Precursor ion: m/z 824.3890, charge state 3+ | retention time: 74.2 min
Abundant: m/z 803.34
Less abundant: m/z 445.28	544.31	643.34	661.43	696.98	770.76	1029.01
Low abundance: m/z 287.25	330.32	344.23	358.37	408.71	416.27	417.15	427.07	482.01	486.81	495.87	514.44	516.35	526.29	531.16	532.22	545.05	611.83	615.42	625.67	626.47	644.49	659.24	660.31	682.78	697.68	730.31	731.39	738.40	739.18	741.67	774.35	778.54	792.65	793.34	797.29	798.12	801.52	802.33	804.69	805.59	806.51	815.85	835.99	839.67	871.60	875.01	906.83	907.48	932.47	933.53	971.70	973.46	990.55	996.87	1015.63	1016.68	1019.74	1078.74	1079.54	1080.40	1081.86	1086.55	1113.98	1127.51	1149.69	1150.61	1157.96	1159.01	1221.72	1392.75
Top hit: [TMT6plex]-ADRDESSPYAAM[Oxidation]MAAQDVAAR
Certainty: highly likely, 95%
Mods: a TMT 6/10/11-plex tag on the N-terminus and oxidation on M12; Molecular formula: C98[13C]4H164N29[15N]O37S2; Precursor error: +1.3 ppm; Share of listed intensity explained: 24%; Protein: Small subunit ribosomal protein S14e (PAPYR_1246, A0ABQ9YMN4); Protein positions: 73-93
Explained peaks: 544.31 (a(3) or b(8) 2+), 696.98 (b(11) 2+), 661.43 (b(10) 2+), 770.76 (b(12) 2+), 871.60 (b(14) 2+), 801.52 (y(8)), 730.31 (y(7)), 932.47 (y(9)), 344.23 (b(4) 2+), 495.87 (b(7) 2+), 802.33 (y(8) iso1), 731.39 (y(7) iso1), 1150.61 (y(11)), 835.99 (b(13) 2+)

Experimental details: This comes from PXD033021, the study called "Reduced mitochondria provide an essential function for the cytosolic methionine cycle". Sample species: Paratrimastix pyriformis. Conditions of this sample: material: cells; tmt channels: differential centrifugation subcellular fractions (LOPIT). Protease: trypsin. Tandem mass spectra were obtained on Orbitrap Fusion by means of CID fragmentation. Fragment masses are of low resolution, good to about 0.5 m/z.